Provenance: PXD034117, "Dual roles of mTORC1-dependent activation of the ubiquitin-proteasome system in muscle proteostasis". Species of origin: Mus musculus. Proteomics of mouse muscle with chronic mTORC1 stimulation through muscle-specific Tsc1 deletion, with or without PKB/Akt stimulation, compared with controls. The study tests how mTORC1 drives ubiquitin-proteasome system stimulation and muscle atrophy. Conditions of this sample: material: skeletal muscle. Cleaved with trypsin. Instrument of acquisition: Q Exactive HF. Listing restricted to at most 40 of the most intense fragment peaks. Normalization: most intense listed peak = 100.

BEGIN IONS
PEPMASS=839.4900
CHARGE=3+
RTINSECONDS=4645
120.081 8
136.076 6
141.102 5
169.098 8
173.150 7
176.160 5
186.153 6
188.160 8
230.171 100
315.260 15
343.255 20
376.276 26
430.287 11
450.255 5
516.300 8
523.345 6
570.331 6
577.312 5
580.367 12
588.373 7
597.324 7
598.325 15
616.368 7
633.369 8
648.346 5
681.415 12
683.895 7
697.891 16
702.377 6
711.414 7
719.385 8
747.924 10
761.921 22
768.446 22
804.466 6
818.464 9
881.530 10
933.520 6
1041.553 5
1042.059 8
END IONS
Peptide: [TMT6plex]-ISWYK[TMT6plex]EEQLLSTGFK[TMT6plex] (99%)
Molecular formula: C110[13C]12H189N22[15N]3O31; Precursor error: +7.4 ppm; Explained intensity: 68%; Source protein: Titin (Ttn, A2ASS6); Protein positions: 3276-3290; Stretches of unproven order: Y4-E6
What each peak is: [(120.081, "Imm-F"), (136.076, "Imm-Y"), (230.171, "whole tag"), (315.260, "a1"), (343.255, "b1"), (376.276, "y1"), (430.287, "b2"), (523.345, "y2"), (580.367, "y3"), (588.373, "a3"), (616.368, "b3"), (633.369, "b6++"), (681.415, "y4"), (697.891, "b7++"), (761.921, "b8++"), (768.446, "y5"), (818.464, "b9++"), (881.530, "y6")]